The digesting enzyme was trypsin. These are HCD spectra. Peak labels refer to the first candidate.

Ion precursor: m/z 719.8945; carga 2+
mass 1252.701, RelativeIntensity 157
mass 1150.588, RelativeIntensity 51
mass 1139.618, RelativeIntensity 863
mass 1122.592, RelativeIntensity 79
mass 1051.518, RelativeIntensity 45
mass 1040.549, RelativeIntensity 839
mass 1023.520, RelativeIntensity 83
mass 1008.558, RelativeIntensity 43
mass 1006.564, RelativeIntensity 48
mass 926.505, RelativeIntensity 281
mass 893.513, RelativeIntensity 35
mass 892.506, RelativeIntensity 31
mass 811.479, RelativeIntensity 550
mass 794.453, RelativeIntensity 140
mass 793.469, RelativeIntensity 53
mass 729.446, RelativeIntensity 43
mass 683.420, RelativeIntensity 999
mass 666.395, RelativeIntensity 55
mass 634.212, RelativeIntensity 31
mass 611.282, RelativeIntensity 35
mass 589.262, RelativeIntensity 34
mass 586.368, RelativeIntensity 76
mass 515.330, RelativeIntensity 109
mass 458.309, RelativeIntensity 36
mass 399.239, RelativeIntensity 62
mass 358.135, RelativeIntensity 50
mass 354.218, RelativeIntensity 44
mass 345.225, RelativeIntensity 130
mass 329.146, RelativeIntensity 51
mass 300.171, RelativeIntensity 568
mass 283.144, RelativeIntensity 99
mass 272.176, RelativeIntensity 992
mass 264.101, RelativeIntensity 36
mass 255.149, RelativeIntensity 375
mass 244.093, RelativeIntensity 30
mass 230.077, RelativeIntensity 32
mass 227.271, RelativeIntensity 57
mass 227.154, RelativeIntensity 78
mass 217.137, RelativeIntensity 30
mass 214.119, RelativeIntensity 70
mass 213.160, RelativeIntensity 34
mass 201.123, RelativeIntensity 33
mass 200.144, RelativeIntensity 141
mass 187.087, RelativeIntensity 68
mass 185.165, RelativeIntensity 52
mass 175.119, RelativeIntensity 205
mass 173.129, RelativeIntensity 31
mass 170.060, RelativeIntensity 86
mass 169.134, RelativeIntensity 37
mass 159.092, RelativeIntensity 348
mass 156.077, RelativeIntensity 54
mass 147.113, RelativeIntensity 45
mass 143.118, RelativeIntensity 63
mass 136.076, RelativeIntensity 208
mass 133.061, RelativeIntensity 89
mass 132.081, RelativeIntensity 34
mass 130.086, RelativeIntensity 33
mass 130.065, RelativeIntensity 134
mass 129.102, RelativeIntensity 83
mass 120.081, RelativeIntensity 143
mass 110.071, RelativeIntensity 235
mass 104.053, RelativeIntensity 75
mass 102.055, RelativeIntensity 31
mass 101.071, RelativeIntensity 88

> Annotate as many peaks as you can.
- 101.071: imm Q
- 159.092: imm W
- 175.119: y1
- 185.165: internal-LV-CO
- 213.160: internal-LV
- 214.119: internal-VN
- 230.077: internal-ND
- 244.093: internal-DQ
- 272.176: a2
- 300.171: b2
- 329.146: internal-VND
- 345.225: y3
- 358.135: internal-NDQ
- 399.239: b3
- 458.309: y4
- 515.330: y5
- 586.368: y6
- 611.282: b5-NH3
- 666.395: y7-NH3
- 683.420: y7
- 794.453: y8-NH3
- 811.479: y8
- 926.505: y9
- 1023.520: y10-NH3
- 1040.549: y10
- 1122.592: y11-NH3
- 1139.618: y11
- 1252.701: y12

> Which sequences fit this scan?
WLVNDQPAGIGIR
Conf.: very high

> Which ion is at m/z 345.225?
Peak m/z 345.225 -> y3: the last 3 residues (GIR), charge 1+.

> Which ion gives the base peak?
At m/z 683.420: y7, corresponding to the last 7 residues (PAGIGIR), charge 1+.